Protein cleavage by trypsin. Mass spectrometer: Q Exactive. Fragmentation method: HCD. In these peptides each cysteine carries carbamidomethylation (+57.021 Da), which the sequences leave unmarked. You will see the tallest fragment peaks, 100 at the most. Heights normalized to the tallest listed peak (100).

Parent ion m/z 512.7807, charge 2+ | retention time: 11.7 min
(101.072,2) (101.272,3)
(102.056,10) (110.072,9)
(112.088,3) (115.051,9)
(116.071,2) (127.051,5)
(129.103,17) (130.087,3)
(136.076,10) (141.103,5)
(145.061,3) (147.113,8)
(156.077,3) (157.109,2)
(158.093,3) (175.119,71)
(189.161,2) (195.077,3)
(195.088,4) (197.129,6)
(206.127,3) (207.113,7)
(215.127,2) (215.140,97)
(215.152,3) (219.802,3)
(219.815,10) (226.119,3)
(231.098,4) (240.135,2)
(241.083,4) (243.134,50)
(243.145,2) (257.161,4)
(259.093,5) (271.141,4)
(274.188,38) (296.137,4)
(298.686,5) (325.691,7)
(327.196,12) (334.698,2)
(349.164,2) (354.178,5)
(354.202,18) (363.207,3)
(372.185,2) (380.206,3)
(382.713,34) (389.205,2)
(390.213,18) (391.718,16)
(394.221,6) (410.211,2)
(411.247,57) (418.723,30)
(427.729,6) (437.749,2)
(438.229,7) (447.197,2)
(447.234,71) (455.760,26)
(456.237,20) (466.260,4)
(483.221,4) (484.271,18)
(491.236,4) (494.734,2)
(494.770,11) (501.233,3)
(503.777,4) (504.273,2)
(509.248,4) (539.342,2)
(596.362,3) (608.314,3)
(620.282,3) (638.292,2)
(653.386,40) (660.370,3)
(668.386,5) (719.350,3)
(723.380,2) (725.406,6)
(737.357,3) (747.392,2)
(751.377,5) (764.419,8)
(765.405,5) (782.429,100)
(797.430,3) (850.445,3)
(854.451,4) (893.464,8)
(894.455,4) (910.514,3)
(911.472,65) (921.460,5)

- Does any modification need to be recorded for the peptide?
  Yes, the peptide carries a diglycine remnant of ubiquitin on K4.

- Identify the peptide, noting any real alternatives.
  1. IEEK[+114.0429]HVR: high, 99%

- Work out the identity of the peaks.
  175.119 y1 | 274.188 y2 | 411.247 y3 | 653.386 y4 | 327.196 y4^2 | 782.429 y5 | 391.718 y5^2 | 911.472 y6 | 456.237 y6^2 | 243.134 b2 | 751.377 b5 | 850.445 b6 | 157.109 y1-18 | 158.093 y1-17 | 257.161 y2-17 | 394.221 y3-17 | 764.419 y5-18 | 765.405 y5-17 | 382.713 y5-18^2 | 893.464 y6-18 | 447.234 y6-18^2 | 215.140 a2 | 723.380 a5 | 503.777 p-18^2 | 504.273 p-17^2 | 231.098 internal-EE-28 | 241.083 internal-EE-18 | 259.093 internal-EE | 380.206 internal-K[+114.0429]H | 483.221 internal-EEK[+114.0429]-18 | 491.236 internal-EK[+114.0429]H-18 | 501.233 internal-EEK[+114.0429] | 509.248 internal-EK[+114.0429]H | 608.314 internal-EK[+114.0429]HV | 638.292 internal-EEK[+114.0429]H | 102.056 imm. E | 110.072 imm. H | 112.088 imm. R-17

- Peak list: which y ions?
  y1, y2, y3, y4, y5 and y6.

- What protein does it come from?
  SLIT-ROBO Rho GTPase-activating protein 2 (SRGAP2, O75044), residues 215 to 221; the same sequence is also encoded elsewhere (other genes: 2).

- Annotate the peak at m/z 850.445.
  m/z 850.445 is b6: the first 6 residues (IEEKHV), charge 1+.

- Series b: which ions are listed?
  b2, b5 and b6.